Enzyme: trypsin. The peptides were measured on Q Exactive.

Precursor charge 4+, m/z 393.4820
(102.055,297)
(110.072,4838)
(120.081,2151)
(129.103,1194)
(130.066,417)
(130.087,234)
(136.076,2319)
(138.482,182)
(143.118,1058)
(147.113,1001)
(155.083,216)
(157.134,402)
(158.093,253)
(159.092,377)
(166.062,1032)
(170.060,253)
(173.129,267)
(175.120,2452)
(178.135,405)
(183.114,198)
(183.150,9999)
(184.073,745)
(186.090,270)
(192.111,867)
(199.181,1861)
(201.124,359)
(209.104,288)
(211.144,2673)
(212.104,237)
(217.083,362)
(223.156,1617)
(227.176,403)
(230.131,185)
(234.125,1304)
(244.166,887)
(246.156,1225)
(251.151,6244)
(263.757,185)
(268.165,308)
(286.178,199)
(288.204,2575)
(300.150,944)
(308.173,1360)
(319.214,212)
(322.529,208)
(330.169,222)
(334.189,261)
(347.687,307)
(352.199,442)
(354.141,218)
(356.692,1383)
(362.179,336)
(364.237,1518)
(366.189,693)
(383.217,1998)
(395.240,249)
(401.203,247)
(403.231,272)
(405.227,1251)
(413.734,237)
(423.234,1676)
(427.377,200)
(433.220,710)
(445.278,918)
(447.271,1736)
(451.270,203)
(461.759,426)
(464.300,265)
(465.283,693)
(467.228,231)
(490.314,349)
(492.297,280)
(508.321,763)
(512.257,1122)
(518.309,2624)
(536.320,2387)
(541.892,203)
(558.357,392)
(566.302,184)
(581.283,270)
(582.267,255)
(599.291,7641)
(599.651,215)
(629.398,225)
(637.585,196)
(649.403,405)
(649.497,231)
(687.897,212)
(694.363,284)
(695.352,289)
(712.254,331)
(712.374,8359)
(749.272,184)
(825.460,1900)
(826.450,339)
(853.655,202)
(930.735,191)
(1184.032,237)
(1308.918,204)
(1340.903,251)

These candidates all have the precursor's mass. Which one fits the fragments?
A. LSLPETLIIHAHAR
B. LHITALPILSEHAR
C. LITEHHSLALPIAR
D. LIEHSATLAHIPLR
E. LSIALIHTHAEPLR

B - LHITALPILSEHAR.

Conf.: 0.99
Ions assigned: imm E (102.06); imm H (110.07); y1-NH3 (158.09); int LS-CO (173.13); y1 (175.12); int LS-H2O (183.11); int LP-CO (183.15); y3++ (192.11); int IL-CO (199.18); int LS (201.12); int HA (209.10); int LP (211.14); int SE (217.08); a2 (223.16); int IL (227.18); y2 (246.16); b2 (251.15); int ITA-H2O (268.17); int ITA (286.18); y5++ (300.15); y8+++ (308.17); int LSE (330.17); int HIT-H2O (334.19); y6-H2O++ (347.69); int HIT (352.20); int SEH (354.14); y6++ (356.69); b3 (364.24); y3-NH3 (366.19); y3 (383.22); y11+++ (403.23); int HITA (423.23); b4-H2O (447.27); y8++ (461.76); b4 (465.28); int LSEH (467.23); y4 (512.26); y9++ (518.31); b5 (536.32); y5-H2O (581.28); y5-NH3 (582.27); y5 (599.29); b6 (649.40); y6-H2O (694.36); y6-NH3 (695.35); y6 (712.37); y7 (825.46)